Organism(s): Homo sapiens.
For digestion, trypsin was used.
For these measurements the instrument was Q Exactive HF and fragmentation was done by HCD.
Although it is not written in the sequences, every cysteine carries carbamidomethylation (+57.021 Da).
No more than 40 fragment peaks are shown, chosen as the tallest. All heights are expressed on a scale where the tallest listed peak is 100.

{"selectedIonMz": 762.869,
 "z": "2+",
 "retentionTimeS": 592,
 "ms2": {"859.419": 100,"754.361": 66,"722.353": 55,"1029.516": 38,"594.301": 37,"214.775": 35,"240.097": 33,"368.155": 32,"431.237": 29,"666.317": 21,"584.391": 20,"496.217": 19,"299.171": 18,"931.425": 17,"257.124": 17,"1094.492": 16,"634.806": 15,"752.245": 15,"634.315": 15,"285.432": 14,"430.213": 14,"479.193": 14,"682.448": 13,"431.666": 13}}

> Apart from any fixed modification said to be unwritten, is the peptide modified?
Yes, modified as follows: cyclisation to pyroglutamate on the N-terminus and acetylation on K5.

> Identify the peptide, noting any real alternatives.
#1 (-17.03)-QQQQK(+42.01)HQYQQR | 0.99

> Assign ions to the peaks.
y6 (859.419), parent-NH3++ (754.361), y5 (722.353), y7 (1029.516), y4 (594.301), b2 (240.097), b3 (368.155), y3 (431.237), b5 (666.317), b4 (496.217), int QK(+42.01) (299.171), b7 (931.425), int QQ (257.124), b8 (1094.492), y9-NH3++ (634.806), y6++ (430.213), b4-NH3 (479.193)

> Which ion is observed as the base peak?
The ion y6 accounts for m/z 859.419: the last 6 residues (HQYQQR), charge 1+.

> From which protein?
Eukaryotic translation initiation factor 3 subunit H (EIF3H, O15372), residues 270 to 280.

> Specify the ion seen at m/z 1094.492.
The annotation at m/z 1094.492 is b8, which stands for the first 8 residues (QQQQKHQY), charge 1+.

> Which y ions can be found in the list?
y3, y4, y5, y6 and y7.